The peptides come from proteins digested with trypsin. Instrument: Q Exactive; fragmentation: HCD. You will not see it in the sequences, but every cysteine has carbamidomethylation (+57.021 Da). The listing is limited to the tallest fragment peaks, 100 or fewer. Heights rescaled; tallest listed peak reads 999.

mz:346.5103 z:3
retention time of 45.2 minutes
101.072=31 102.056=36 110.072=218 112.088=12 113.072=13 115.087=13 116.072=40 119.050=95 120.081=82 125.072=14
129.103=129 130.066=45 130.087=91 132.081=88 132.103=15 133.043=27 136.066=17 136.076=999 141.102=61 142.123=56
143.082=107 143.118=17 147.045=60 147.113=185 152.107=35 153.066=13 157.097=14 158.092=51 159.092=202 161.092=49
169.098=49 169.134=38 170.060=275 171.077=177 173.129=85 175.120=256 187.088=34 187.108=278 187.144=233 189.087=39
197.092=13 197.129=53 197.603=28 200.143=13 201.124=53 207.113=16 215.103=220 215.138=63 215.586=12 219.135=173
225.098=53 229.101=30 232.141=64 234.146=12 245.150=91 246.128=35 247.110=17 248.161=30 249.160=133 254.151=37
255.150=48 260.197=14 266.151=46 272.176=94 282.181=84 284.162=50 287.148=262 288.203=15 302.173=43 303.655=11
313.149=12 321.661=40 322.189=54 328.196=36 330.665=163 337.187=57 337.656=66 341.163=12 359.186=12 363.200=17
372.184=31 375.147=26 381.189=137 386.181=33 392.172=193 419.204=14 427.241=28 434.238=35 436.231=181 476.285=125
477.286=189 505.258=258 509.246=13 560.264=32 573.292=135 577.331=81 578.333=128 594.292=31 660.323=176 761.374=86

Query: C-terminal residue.
R, arginine.

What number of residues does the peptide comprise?
Peptide length = 8 residues.

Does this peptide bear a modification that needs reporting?
Nope.

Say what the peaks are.
y(1) +R at 175.120, y(2) +F at 322.189, y(3) +N at 436.231, y(4) +H at 573.292, y(4)²⁺ at 287.148, y(5) +S at 660.323, y(5)²⁺ at 330.665, y(6) +T at 761.374, y(6)²⁺ at 381.189, y(1)-NH3 at 158.092, y(3)-NH3 at 419.204, y(5)-H2O²⁺ at 321.661, y(6)-H2O²⁺ at 372.184, a(2) at 249.160, internal LTS-H2O at 284.162, internal LTS at 302.173, imm. H at 110.072, imm. R-NH3 at 112.088, imm. F at 120.081, imm. Y at 136.076

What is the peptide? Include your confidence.
YLTSHNFR
Assignment confidence: 99%

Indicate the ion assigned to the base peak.
The annotation at m/z 136.076 is imm. Y, which stands for the immonium ion of tyrosine.

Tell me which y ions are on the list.
y1, y2, y3, y4, y5 and y6.

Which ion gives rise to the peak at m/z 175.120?
The ion y(1) gives the peak at m/z 175.120; it corresponds to the last residue (R), charge 1+.

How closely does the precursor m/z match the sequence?
0.0 ppm, based on a calculated m/z of 346.5103.